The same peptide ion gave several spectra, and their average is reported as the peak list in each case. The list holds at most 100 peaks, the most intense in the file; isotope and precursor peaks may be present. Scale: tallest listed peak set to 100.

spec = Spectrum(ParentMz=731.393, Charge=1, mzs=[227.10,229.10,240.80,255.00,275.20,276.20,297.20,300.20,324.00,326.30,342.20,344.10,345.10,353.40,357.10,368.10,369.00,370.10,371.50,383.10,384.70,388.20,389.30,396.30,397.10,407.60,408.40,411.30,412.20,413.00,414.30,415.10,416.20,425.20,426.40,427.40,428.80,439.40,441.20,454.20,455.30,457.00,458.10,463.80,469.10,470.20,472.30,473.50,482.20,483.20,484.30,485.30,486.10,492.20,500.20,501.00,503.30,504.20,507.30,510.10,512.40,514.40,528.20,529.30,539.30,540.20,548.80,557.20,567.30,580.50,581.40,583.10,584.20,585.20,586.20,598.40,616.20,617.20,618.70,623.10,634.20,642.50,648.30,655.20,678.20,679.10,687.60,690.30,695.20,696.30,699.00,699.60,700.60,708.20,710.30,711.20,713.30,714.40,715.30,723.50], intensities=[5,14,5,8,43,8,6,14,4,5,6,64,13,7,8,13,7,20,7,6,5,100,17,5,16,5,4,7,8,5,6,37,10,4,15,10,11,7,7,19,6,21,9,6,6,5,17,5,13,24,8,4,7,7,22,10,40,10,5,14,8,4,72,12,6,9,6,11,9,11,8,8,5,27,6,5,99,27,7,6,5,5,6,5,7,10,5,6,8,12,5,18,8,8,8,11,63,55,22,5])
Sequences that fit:
1. DLDLAGK (99%)
Modifications: none; Share of listed intensity explained: 45%; Backbone bonds with an ion: 6 of 6; Protein match: Phosphoglycerate kinase (pgk, P0A799); Order not fixed by the main ion series: none
Annotated peaks: 388.20 [y4], 616.20 [y6], 528.20 [b5], 344.10 [b3], 713.30 [precursor-H2O], 275.20 [y3], 503.30 [y5], 585.20 [b6], 617.20 [y6 iso1], 500.20 [a5], 389.30 [y4 iso1], 229.10 [b2], 529.30 [b5 iso1], 557.20 [a6], 504.20 [y5 iso1], 567.30 [b6-H2O], 586.20 [b6 iso1]

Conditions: Organism of origin: Escherichia coli. Precursors were fragmented using CID. Fragment masses are of low resolution, good to about 0.5 m/z.